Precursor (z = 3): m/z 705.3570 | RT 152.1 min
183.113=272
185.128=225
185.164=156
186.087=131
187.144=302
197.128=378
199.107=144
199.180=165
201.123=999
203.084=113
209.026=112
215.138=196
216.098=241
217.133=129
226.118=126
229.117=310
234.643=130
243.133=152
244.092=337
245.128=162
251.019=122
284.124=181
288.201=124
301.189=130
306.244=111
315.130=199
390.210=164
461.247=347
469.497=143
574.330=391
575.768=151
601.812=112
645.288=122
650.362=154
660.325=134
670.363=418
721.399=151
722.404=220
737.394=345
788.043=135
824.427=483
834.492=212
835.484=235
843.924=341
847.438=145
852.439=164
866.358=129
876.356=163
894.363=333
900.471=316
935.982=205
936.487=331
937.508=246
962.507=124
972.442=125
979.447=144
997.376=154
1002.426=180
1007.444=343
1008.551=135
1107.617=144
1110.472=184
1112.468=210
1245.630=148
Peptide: NEALNDGASIVALSYIASQR with a sodium ion in place of a proton (+21.982 Da) (unlocalised) (prob. 90%)
Protein match: Enoyl-[acyl-carrier-protein] reductase [NADH] (fabI, Q8KFH6)
Protein positions: 140-159
Organism: Chlorobaculum tepidum
Measured neutral mass: 2113.049 Da
Ion assignments: y3 390.210, y4 461.247, y5 574.330, y6 737.394, y7 824.427, y8 937.508, y9 1008.551, y10 1107.617, y16^2 843.924, y17^2 900.471, y18^2 935.982, b2 244.092, b3 315.130, b9 894.363, b10 1007.444, b9-H2O 876.356, a2 216.098, a9 866.358, a10 979.447, y18^2 13C 936.487

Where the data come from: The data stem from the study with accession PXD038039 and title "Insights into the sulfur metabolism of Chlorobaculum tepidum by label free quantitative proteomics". The sample analysed here came from Chlorobaculum tepidum TLS. Experimental condition: material: whole cell lysate; time: 40 hours post incubation. Protease for the digest: trypsin. The peptide ions were fragmented by HCD.